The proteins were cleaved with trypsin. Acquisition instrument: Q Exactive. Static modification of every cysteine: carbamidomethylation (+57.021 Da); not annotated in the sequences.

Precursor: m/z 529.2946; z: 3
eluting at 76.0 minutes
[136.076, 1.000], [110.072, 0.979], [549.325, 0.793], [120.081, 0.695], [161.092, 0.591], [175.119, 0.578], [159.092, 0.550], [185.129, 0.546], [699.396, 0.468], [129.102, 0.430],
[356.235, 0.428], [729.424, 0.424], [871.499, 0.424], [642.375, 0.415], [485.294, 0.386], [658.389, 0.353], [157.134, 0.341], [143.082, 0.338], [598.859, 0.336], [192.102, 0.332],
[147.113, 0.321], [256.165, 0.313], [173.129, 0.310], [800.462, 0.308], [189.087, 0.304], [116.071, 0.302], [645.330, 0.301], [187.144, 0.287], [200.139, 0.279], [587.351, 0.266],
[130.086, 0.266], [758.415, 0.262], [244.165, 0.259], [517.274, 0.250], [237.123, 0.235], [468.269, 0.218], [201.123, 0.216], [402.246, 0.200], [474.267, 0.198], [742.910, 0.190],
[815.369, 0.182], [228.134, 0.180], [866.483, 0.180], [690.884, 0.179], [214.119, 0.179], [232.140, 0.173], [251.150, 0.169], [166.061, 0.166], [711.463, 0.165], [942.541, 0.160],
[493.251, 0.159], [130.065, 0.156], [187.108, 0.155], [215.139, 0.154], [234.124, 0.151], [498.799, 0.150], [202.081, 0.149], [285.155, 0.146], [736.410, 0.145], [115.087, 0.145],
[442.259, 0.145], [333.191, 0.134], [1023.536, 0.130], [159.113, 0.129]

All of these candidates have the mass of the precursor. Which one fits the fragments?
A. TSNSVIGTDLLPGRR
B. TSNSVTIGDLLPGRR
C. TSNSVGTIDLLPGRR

The answer is TSNSVTIGDLLPGRR, option B. How many b and y ions does each candidate match? 10 for A, 12 for B and 10 for C.

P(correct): 99%
Assigned peaks: 549.325 = y10(2+), 161.092 = a2, 175.119 = y1, 699.396 = y13(2+), 356.235 = y6(2+), 642.375 = y12(2+), 485.294 = y4, 598.859 = y11(2+), 189.087 = b2, 468.269 = y4-NH3, 742.910 = y14(2+), 866.483 = y8-NH3, 690.884 = y13-NH3(2+), 711.463 = y6, 498.799 = y9(2+), 442.259 = y8(2+)